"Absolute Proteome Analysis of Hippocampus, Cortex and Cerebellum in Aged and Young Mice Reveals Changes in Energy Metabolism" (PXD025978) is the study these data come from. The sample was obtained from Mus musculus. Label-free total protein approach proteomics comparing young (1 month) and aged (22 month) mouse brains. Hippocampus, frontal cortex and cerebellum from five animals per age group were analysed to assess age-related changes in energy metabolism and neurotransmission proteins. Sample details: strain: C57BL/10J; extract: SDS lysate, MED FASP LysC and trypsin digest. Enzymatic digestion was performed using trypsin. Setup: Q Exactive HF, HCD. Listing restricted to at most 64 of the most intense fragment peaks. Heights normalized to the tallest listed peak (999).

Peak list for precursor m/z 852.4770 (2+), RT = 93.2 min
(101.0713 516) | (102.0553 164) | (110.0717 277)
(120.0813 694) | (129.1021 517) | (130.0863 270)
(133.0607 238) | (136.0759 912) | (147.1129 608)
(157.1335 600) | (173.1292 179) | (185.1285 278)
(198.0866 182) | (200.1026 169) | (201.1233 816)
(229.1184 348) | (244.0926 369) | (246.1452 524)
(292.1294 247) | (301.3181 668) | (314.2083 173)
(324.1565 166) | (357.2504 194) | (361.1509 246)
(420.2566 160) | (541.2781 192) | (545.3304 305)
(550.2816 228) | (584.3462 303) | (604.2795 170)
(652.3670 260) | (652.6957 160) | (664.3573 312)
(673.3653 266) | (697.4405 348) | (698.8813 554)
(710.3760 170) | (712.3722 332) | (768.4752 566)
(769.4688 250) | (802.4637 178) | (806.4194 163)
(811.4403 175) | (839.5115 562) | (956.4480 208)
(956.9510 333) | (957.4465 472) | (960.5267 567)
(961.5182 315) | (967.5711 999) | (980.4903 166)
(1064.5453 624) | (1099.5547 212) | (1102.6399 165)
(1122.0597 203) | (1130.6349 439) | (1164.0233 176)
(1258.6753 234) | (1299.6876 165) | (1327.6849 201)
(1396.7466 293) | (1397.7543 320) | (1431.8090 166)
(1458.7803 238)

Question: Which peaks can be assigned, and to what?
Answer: y1 +N (133.0607) | y2 +L (246.1452) | b5 (584.3462) | b6 +L (697.4405) | b7 +A (768.4752) | b8 +A (839.5115) | b8++ (420.2566) | b9 +Q (967.5711) | b10 +Y (1130.6349) | b11 +Q (1258.6753) | b12++ +S (673.3653) | y2-NH3 (229.1184) | b12-H2O++ (664.3573) | a10 (1102.6399) | SLL internal (314.2083) | imm. Q (101.0713) | imm. Y (136.0759)

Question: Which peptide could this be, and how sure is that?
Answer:
1. TRINVLAAQYQSLLN | very high

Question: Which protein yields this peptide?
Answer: Dynamin-1-like protein (Dnm1l, Q8K1M6), residues 306 to 320.

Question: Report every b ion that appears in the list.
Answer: b5, b6, b7, b8, b9, b10, b11 and b12.

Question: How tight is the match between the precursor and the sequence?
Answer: The error is +1.7 ppm, given a calculated m/z of 852.4756.